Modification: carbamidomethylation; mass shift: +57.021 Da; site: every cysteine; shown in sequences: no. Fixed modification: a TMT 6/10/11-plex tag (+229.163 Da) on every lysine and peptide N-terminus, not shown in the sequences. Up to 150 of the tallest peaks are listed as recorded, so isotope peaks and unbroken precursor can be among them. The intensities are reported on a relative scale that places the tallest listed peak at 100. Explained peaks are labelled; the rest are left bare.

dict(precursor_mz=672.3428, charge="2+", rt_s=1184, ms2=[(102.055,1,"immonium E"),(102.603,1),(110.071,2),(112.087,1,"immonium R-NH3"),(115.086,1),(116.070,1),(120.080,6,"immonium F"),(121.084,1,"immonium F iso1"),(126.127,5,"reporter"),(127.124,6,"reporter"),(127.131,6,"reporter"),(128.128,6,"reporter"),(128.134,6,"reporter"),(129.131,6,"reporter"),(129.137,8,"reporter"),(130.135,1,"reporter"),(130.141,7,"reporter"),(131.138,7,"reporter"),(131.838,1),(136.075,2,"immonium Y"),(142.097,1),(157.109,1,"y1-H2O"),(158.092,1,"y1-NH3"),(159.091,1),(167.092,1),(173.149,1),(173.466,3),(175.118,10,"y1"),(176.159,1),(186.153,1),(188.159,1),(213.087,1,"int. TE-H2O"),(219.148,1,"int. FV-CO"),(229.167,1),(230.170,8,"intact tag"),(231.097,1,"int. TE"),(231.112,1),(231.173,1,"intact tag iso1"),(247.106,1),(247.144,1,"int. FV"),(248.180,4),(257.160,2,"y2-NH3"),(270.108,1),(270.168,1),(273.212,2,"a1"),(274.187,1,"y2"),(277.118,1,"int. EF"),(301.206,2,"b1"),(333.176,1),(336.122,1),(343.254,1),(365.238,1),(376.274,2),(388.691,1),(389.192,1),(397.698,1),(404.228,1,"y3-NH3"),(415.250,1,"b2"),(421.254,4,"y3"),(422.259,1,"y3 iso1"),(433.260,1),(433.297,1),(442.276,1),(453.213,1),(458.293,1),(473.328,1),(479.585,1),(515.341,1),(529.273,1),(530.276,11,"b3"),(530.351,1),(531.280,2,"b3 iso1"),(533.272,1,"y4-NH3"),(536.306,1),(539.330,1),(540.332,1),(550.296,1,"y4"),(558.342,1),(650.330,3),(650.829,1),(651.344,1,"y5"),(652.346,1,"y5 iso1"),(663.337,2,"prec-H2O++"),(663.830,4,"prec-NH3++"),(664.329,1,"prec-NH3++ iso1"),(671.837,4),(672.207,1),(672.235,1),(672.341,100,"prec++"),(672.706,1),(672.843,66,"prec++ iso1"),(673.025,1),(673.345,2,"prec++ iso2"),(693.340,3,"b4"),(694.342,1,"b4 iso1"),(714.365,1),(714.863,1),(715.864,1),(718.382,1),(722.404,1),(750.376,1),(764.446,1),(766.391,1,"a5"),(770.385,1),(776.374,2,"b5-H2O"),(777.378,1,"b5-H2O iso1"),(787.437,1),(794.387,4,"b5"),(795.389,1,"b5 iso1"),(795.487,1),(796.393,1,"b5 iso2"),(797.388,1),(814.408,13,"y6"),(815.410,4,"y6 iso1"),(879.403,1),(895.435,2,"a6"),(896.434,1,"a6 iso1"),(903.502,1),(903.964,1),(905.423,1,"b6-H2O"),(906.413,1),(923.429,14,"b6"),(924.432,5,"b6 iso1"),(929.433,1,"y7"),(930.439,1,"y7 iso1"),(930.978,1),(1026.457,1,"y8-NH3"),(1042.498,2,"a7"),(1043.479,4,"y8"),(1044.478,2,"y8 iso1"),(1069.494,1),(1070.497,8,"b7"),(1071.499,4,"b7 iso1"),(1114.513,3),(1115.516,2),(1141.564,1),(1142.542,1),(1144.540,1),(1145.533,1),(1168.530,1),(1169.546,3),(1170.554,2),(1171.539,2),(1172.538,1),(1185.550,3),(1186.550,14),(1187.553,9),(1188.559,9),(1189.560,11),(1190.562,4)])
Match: ANDYTEFVR (confidence 99%)
Modified residues: only the fixed ones
Molecular formula: C57[13C]4H91N14[15N]O19
Cleavages seen: 8 of 8
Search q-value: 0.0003
Protein: mRNA 3'-end-processing protein RNA14 (CTHT_0016880, G0S2D8)
Taxon: Chaetomium thermophilum
Observed mass: 1342.671 Da
Stretches of unproven order: none

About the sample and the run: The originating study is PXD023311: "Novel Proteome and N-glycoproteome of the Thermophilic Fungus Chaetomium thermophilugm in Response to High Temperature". The sample is from Thermochaetoides thermophila. The sample: strain: CGMCC 3.17990; material: mycelium; medium: CCM medium; time: 3 days growth; temperature: 30, 50 and 55 °C mixed in one TMT set; fraction: 12. The protease used was trypsin. Fragment spectra were generated by HCD and measured on Q Exactive Plus.